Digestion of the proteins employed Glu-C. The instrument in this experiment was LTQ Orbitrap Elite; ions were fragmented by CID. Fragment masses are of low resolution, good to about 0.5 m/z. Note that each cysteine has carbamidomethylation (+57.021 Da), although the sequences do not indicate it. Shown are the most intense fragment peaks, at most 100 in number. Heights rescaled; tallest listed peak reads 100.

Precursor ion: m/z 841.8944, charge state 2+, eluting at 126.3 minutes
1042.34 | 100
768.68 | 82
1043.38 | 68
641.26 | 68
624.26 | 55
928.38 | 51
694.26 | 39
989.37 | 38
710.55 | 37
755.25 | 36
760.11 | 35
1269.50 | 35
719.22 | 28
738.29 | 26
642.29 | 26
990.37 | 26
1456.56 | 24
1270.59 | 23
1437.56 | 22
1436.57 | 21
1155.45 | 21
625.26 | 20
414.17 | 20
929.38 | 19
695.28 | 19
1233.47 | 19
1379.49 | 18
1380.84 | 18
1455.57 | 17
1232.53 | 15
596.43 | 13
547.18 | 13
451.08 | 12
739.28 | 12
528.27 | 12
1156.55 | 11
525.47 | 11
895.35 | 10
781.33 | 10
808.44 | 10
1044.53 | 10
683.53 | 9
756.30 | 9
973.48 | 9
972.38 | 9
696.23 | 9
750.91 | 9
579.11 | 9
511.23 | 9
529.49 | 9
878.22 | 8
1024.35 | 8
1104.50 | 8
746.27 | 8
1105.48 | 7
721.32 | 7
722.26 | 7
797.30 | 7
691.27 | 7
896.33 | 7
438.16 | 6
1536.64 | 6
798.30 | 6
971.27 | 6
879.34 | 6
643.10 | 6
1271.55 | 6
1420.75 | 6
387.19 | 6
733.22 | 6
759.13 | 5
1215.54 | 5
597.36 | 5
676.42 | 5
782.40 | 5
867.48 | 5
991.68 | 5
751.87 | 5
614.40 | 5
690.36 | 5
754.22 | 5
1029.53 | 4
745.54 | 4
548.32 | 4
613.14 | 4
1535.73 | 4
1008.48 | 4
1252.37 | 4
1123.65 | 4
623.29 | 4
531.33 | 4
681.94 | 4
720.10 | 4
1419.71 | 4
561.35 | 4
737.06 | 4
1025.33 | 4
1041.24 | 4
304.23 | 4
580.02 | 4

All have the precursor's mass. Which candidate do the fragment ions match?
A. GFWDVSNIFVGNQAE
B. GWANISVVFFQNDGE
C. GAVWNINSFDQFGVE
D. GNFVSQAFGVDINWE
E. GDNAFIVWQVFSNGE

Select C (GAVWNINSFDQFGVE).

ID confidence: very strong, 99%
Peaks accounted for: b4 414.17; y4 451.08; b5-NH3 511.23; b5 528.27; y5 579.11; y5+i 580.02; b6-H2O 623.29; b6-NH3 624.26; b6-NH3+i 625.26; b6 641.26; b6+i 642.29; y6 694.26; y6+i 695.28; b7-NH3 738.29; b7-NH3+i 739.28; b7 755.25; b7+i 756.30; y8 928.38; y8+i 929.38; b9-NH3 972.38; b9 989.37; b9+i 990.37; y9-H2O 1024.35; y9 1042.34; y9+i 1043.38; b10 1104.50; y10 1155.45; y10+i 1156.55; b11-NH3 1215.54; b11 1232.53; y11 1269.50; y11+i 1270.59; b12 1379.49; b13 1436.57; y12-H2O 1437.56; y12 1455.57; b14 1535.73; y13-H2O 1536.64